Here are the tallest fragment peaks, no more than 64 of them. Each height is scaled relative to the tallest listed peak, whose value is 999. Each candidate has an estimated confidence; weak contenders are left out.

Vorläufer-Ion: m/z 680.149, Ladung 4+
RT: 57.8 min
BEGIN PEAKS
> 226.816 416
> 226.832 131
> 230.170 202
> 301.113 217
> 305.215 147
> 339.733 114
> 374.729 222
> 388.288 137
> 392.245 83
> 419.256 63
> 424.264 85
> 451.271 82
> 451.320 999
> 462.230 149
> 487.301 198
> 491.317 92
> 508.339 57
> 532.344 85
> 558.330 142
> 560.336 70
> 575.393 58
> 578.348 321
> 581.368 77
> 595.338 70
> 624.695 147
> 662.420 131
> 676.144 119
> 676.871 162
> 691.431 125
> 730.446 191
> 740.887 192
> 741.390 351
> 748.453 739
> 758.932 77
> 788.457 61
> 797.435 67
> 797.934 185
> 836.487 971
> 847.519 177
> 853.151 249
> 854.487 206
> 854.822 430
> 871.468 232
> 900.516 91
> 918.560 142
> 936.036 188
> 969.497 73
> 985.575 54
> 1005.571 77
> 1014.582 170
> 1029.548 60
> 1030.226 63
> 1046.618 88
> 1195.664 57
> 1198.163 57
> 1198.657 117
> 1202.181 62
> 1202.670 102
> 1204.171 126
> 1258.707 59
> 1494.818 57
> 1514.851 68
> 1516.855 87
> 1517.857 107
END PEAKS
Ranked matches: {"(+304.21)-SVSLGVAQPDAYK(+304.21)DK(+304.21)AR": "99%"}
Modifications: a TMTpro tag on the N-terminus, a TMTpro tag on K13 and a TMTpro tag on K15; Elemental formula: C102[13C]21H204N26[15N]6O35; Share of listed intensity explained: 36%; Cleavages seen: 10 of 16; Order taken from the database: P9-D10, A11-D14, K15-R17
Peak assignments: y3++ (339.733) | y7++ (730.446) | y7+++ (487.301) | y9++ (836.487) | y10++ (900.516) | y11++ (936.036) | y12++ (985.575) | b1+ (392.245) | b2+ (491.317) | b3+ (578.348) | b4+ (691.431) | b5+ (748.453) | b6+ (847.519) | b7+ (918.560) | b8+ (1046.618) | b10+ (1258.707) | y13-NH3++ (1005.571) | b3-H2O+ (560.336) | tag ion (305.215)

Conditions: Peptides were produced with trypsin as the protease. Note that the instrument was Orbitrap Fusion Lumos.